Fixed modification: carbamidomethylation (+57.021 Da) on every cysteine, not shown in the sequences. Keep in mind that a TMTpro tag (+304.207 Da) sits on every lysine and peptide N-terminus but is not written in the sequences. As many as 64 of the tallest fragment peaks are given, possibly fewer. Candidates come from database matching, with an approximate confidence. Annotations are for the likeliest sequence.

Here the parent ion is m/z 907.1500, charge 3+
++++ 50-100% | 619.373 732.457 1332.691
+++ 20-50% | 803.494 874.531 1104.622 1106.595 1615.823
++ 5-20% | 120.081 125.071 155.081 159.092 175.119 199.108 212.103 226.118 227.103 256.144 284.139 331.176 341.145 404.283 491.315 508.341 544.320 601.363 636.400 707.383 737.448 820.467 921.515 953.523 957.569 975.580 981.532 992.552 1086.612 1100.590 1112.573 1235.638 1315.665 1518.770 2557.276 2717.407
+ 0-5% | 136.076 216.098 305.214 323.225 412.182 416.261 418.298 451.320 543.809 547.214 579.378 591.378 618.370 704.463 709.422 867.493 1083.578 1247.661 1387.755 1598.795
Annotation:
m/z 175.119: y1 +R
m/z 416.261: y3 +QL
m/z 544.320: y4 +Q
m/z 707.383: y5 +Y
m/z 820.467: y6 +L
m/z 921.515: y7 +T
m/z 992.552: y8 +A
m/z 1106.595: y9 +N
m/z 1235.638: y10 +E
m/z 1332.691: y11 +P
m/z 1518.770: y12 +W
m/z 1615.823: y13 +P
m/z 404.283: b1 +V
m/z 491.315: b2 +S
m/z 619.373: b3 +Q
m/z 732.457: b4 +I
m/z 803.494: b5 +A
m/z 874.531: b6 +A
m/z 975.580: b7 +T
m/z 1104.622: b8 +E
m/z 1387.755: b10 +PW
m/z 1315.665: y11-NH3
m/z 1598.795: y13-NH3
m/z 601.363: b3-H2O
m/z 957.569: b7-H2O
m/z 1086.612: b8-H2O
m/z 591.378: a3
m/z 704.463: a4
m/z 199.108: internal EP-CO
m/z 216.098: internal SQ
m/z 227.103: internal EP
m/z 256.144: internal PW-CO
m/z 284.139: internal PW
m/z 341.145: internal PEN
m/z 412.182: internal PENA
m/z 136.076: imm Y
m/z 159.092: imm W
m/z 305.214: whole tag
Rank 1: VSQIAATEPWPENATLYQQLR
Assignment confidence: firm, 99%
Mods: only the fixed ones; Formula: C116[13C]7H192N30[15N]2O37; Theoretical neutral mass: 2718.4302 Da; Error: -0.7 ppm; Share of listed intensity explained: 76%; Cleavages seen: 19 of 20; Protein's organism: Rattus norvegicus; Measured neutral mass: 2718.428 Da; Stretches of unproven order: Q19-L20

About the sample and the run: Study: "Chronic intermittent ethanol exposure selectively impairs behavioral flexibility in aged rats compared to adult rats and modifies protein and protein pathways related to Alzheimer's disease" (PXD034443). Derived from Rattus norvegicus. The sample: material: hippocampus; time: aged (70 weeks old at start); tmt mix: ethanol gavage and water gavage rats; fraction: 1. The protease used was trypsin. The data come from Q Exactive HF.